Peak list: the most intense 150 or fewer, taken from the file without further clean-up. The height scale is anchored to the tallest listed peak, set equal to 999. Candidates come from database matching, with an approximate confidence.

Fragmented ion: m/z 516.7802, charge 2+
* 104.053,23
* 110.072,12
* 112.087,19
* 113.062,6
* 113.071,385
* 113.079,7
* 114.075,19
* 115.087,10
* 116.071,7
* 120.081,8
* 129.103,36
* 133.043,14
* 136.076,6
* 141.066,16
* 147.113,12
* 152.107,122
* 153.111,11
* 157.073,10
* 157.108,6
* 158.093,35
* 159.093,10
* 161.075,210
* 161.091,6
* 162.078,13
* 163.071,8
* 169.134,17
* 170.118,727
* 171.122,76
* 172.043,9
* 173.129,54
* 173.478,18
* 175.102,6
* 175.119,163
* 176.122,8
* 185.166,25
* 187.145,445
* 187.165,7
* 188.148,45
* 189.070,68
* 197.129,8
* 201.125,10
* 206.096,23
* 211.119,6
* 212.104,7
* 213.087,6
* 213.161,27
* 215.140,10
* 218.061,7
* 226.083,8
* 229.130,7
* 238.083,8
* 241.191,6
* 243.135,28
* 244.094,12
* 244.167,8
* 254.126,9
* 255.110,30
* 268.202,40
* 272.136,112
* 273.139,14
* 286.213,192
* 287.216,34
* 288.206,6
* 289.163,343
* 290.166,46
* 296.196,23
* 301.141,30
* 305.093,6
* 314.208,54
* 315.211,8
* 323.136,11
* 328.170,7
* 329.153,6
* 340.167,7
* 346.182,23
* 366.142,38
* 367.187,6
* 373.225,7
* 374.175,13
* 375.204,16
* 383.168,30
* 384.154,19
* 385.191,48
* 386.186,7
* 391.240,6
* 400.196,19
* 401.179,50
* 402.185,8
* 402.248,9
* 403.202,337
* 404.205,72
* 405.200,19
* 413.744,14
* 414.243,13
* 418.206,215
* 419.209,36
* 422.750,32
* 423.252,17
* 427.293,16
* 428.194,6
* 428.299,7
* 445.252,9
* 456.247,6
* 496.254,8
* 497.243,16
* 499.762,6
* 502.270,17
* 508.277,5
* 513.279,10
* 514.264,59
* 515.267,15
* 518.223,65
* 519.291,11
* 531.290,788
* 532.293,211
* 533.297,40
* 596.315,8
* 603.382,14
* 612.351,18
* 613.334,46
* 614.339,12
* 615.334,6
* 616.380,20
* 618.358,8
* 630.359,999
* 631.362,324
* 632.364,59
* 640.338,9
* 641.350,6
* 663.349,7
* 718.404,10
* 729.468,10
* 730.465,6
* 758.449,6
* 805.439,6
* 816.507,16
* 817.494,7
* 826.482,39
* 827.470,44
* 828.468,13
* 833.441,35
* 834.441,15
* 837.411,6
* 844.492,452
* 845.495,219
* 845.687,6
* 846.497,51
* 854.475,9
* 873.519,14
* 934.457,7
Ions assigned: 175.119 = y(1) | 289.163 = y(2) | 418.206 = y(3) | 531.290 = y(4) | 630.359 = y(5) | 844.492 = y(6) | 422.750 = y(6)++ | 189.070 = b(2) | 403.202 = b(3) | 502.270 = b(4) | 157.108 = y(1)-H2O | 158.093 = y(1)-NH3 | 272.136 = y(2)-NH3 | 400.196 = y(3)-H2O | 401.179 = y(3)-NH3 | 513.279 = y(4)-H2O | 514.264 = y(4)-NH3 | 612.351 = y(5)-H2O | 613.334 = y(5)-NH3 | 826.482 = y(6)-H2O | 827.470 = y(6)-NH3 | 413.744 = y(6)-H2O++ | 385.191 = b(3)-H2O | 161.075 = a(2) | 375.204 = a(3) | 185.166 = VI-CO internal | 213.161 = VI internal | 215.140 = IE-CO internal | 226.083 = EN-H2O internal | 243.135 = IE internal | 244.094 = EN internal | 286.213 = K[hydroxyisobutyryl]V-CO internal | 314.208 = K[hydroxyisobutyryl]V internal | 346.182 = MK[hydroxyisobutyryl] internal | 427.293 = K[hydroxyisobutyryl]VI internal | 445.252 = MK[hydroxyisobutyryl]V internal | 456.247 = VIEN internal | 104.053 = imm(M) | 112.087 = imm(R-NH3) | 162.078 = a(2) M+1 | 176.122 = y(1) M+1 | 273.139 = y(2)-NH3 M+1 | 287.216 = K[hydroxyisobutyryl]V-CO internal M+1 | 290.166 = y(2) M+1 | 315.211 = K[hydroxyisobutyryl]V internal M+1 | 402.185 = y(3)-NH3 M+1 | 404.205 = b(3) M+1 | 414.243 = y(6)-H2O++ M+1 | 419.209 = y(3) M+1 | 423.252 = y(6)++ M+1 | 428.299 = K[hydroxyisobutyryl]VI internal M+1 | 515.267 = y(4)-NH3 M+1 | 532.293 = y(4) M+1 | 533.297 = y(4) M+2 | 614.339 = y(5)-NH3 M+1 | 631.362 = y(5) M+1 | 632.364 = y(5) M+2 | 828.468 = y(6)-NH3 M+1 | 845.495 = y(6) M+1 | 846.497 = y(6) M+2
Potential peptides:
1. GMK[hydroxyisobutyryl]VIENR [90%]
Chemical formula: C43H77N13O14S
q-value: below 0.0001
Neutral mass: 1031.546 Da
Order not fixed by the main ion series: G1-M2

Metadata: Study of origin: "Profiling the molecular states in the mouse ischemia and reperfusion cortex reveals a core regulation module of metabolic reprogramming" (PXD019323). The sample is from Mus musculus. Protease used: trypsin. Instrument: Q Exactive Plus; fragmentation: HCD.